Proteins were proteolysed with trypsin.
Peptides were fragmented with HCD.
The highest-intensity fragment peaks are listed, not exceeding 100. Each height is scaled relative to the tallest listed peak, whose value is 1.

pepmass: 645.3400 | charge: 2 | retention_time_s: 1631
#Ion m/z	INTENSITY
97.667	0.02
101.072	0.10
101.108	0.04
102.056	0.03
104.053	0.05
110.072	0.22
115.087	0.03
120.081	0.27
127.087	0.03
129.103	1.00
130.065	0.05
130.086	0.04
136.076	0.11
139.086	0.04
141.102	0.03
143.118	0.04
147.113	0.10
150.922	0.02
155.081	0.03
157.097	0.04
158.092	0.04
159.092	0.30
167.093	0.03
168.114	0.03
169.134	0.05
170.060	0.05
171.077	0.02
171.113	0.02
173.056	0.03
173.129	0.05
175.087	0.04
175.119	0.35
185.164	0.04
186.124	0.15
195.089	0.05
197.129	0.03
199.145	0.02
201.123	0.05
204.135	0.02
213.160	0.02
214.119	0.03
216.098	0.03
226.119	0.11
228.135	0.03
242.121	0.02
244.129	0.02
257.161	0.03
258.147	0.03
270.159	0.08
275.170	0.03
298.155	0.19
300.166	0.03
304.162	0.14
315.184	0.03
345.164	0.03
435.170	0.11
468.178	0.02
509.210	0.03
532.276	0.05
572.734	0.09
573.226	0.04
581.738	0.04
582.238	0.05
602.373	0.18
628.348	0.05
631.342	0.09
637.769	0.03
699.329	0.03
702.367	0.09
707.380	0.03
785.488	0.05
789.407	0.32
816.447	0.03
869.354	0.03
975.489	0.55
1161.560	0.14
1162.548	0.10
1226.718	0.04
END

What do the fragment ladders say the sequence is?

Precursor m/z 645.3400 at 2+ works out to 1288.665 Da neutral mass.

y ions: C-terminus first, starting mass water plus a proton (19.018):
y1 175.119: +156.101 = R
y2 304.162: +129.043 = E
y4 532.276: +228.114 = possibly D + L/I, or E + V
y5 631.342: +99.066 = V
y6 702.367: +71.025 = A
y7 789.407: +87.040 = S
y8 975.489: +186.082 = W
y9 1161.560: +186.071 = W
Between the last y ion and the whole peptide (MH+): 128.11 = K

From these steps alone: KWWSAV{228.114}ER.

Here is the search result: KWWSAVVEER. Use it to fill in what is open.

228.114: VE, 228.111 by calculation
Calculated mass 1288.656 Da; observed 1288.665 Da.

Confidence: 90%
Peak identities:
a1	101.108
imm. E	102.056
y1-NH3	158.092
imm. W	159.092
y1	175.119
int SAV	258.147
b2-NH3	298.155
y2	304.162
b2	315.184
y4	532.276
y5	631.342
y6	702.367
y7	789.407
y8	975.489
y9	1161.560